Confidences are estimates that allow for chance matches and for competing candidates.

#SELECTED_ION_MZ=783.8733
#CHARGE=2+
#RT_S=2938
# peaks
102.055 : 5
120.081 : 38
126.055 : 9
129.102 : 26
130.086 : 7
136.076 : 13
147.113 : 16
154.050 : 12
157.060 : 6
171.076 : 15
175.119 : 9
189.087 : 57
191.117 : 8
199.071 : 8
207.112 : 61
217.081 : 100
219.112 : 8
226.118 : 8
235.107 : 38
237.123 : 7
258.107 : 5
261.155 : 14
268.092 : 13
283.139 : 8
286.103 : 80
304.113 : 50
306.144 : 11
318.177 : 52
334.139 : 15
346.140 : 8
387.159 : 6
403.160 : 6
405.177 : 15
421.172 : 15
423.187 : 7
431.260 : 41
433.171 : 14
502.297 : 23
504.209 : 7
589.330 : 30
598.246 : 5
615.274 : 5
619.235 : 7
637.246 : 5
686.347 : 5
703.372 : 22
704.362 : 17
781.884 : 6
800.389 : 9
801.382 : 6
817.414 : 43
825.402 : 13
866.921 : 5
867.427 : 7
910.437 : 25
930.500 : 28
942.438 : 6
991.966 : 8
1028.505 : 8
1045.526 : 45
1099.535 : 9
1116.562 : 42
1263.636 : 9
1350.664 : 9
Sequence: SESFADLNNSALGNK (99%)
Calculated monoisotopic mass: 1565.7322 Da; Matched intensity: 80%; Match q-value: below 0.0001; Protein: Kinesin heavy chain 73, isoform E (Khc-73, A0A0B4KFR5); Measured neutral mass: 1565.732 Da; Order not shown by the fragments: S1-E2
Identified fragments: 102.055 imm. E | 120.081 imm. F | 129.102 y1-H2O+ | 130.086 y1-NH3+ | 147.113 y1+ | 189.087 a2+ | 191.117 FA-CO internal | 199.071 b2-H2O+ | 207.112 SF-CO internal | 217.081 b2+ | 219.112 FA internal | 235.107 SF internal | 261.155 y2+ | 286.103 b3-H2O+ | 304.113 b3+ | 306.144 SFA internal | 318.177 y3+ | 334.139 FAD internal | 387.159 NNSA internal | 421.172 SFAD internal | 431.260 y4+ | 433.171 b4-H2O+ | 502.297 y5+ | 504.209 b5-H2O+ | 589.330 y6+ | 619.235 b6-H2O+ | 637.246 b6+ | 686.347 y7-NH3+ | 703.372 y7+ | 800.389 y8-NH3+ | 817.414 y8+ | 930.500 y9+ | 1028.505 y10-NH3+ | 1045.526 y10+ | 1099.535 y11-NH3+ | 1116.562 y11+ | 1263.636 y12+ | 1350.664 y13+

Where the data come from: Sample organism: Drosophila melanogaster. The digestion used trypsin. Spectra were recorded on Q Exactive using HCD fragmentation.